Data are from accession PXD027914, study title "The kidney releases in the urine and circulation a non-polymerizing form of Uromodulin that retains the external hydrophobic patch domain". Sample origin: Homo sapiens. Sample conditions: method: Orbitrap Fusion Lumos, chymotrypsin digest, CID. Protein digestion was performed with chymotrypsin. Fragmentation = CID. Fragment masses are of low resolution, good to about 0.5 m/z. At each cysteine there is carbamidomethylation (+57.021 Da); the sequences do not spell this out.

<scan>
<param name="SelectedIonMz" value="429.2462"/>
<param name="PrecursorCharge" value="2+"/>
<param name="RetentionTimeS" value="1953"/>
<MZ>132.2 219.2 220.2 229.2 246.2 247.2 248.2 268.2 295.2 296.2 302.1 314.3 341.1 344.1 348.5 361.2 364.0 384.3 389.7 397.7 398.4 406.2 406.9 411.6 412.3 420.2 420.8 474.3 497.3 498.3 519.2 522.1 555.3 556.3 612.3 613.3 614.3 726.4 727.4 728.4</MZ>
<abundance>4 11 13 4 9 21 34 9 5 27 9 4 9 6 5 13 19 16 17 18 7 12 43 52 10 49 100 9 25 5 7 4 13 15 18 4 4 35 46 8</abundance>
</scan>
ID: RQVLDNL (confident)
Theoretical neutral mass: 856.4767 Da; Mass error: +1.4 ppm; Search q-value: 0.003; Neutral mass: 856.478 Da; Order not fixed by the main ion series: R1-V3
Labelled peaks: {"y1": 132.2, "y2": 246.2, "y3": 361.2, "y4": 474.3, "b3": 384.3, "b4": 497.3, "b5": 612.3, "b6": 726.4, "y2-NH3": 229.2, "y3-NH3": 344.1, "y5-H2O": 555.3, "y5-NH3": 556.3, "b2-NH3": 268.2, "parent-H2O++": 420.2, "b4 isotope": 498.3, "b5 isotope": 613.3}